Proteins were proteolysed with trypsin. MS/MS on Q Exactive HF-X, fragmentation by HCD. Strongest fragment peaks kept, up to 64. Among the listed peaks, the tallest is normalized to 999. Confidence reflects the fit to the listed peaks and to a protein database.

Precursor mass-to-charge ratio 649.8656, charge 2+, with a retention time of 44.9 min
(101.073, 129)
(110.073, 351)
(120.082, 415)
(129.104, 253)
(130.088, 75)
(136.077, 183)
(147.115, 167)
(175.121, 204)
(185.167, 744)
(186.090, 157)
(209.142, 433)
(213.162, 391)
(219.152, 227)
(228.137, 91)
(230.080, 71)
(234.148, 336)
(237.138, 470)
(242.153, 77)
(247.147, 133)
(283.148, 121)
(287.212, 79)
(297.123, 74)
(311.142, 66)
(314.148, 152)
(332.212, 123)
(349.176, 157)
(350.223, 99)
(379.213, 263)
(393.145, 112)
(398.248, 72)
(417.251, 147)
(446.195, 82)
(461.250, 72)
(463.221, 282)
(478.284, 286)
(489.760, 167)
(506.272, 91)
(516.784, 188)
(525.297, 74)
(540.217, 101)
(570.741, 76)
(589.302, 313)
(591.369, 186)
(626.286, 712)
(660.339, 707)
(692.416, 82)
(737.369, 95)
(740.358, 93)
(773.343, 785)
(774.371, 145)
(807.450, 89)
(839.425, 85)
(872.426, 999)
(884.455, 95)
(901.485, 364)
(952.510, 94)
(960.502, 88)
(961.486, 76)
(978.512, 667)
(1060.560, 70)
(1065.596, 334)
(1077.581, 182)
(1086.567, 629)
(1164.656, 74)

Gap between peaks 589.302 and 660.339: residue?
The gap equals 71.037 and corresponds to alanine (A), which has a residue mass of 71.037.

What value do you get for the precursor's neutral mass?
The neutral mass is 1297.717 Da, from (m/z − 1.00728) × 2.

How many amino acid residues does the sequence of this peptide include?
The peptide has 12 residues.

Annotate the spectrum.
175.12 (y(1) +R); 417.25 (y(3) +LE); 589.30 (y(5) +GD); 660.34 (y(6) +A); 901.49 (y(8) +QI); 1086.57 (y(10) +GQ); 213.16 (b(2) +LV); 398.25 (b(4) +GQ); 884.46 (y(8)-NH3); 506.27 (y(9)-H2O(2+)); 692.42 (b(7)-H2O); 185.17 (a(2)); 242.15 (IAG internal); 314.15 (GQQ internal); 101.07 (immonium Q)

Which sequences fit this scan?
LVGQQIAGDLER
Reliability: 0.99
Competing matches: none

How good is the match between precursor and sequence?
By calculation the m/z is 649.8568, which means an error of +13.6 ppm.